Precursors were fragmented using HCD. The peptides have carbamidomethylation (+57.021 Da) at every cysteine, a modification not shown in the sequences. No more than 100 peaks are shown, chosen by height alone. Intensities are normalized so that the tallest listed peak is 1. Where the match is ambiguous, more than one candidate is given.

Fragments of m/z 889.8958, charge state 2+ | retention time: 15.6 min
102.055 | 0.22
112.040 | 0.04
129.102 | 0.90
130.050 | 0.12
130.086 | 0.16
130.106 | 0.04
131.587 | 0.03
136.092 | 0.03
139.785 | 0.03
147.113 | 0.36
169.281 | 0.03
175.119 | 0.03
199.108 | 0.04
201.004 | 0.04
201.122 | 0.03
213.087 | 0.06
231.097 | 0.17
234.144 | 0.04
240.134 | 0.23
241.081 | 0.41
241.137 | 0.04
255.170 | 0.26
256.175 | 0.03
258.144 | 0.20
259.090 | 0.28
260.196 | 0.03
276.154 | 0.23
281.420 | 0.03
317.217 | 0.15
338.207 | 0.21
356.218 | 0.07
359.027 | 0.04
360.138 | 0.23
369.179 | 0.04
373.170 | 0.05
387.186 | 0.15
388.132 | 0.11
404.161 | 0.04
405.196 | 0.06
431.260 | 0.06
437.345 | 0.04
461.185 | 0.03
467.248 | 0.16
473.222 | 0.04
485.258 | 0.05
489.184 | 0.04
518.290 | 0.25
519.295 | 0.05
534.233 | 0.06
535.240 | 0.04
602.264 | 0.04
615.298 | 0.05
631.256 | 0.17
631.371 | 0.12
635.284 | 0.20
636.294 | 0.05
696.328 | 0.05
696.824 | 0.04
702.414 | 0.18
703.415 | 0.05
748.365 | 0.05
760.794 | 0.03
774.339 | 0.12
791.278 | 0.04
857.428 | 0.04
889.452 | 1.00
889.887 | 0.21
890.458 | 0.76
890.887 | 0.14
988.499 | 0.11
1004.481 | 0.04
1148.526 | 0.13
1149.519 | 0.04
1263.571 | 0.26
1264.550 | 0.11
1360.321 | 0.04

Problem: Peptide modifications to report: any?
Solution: Yes, the peptide has acetylation on the N-terminus.

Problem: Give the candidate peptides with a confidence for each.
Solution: (+42.01)-SEEKDCGGGDALSNGIK, probability 0.99

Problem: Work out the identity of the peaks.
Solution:
| m/z | ion |
|---|---|
| 102.055 | a1 |
| 129.102 | y1-H2O |
| 130.050 | b1 |
| 130.086 | y1-NH3 |
| 130.106 | y1-H2O isotope |
| 147.113 | y1 |
| 201.122 | int(LS) |
| 231.097 | a2 |
| 240.134 | int(EK-H2O) |
| 241.081 | b2-H2O |
| 241.137 | int(EK-H2O) isotope |
| 258.144 | int(EK) |
| 259.090 | b2 |
| 260.196 | y2 |
| 317.217 | y3 |
| 360.138 | a3 |
| 373.170 | int(EKD) |
| 387.186 | int(EEK) |
| 388.132 | b3 |
| 404.161 | int(KDC) |
| 431.260 | y4 |
| 518.290 | y5 |
| 519.295 | y5 isotope |
| 631.256 | b5 |
| 631.371 | y6 |
| 696.328 | y14++ |
| 696.824 | y14++ isotope |
| 702.414 | y7 |
| 703.415 | y7 isotope |
| 791.278 | b6 |
| 857.428 | y9-NH3 |
| 889.887 | prec++ |
| 988.499 | y11 |
| 1148.526 | y12 |
| 1263.571 | y13 |

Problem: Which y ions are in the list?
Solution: y1, y2, y3, y4, y5, y6, y7, y11, y12, y13 and y14.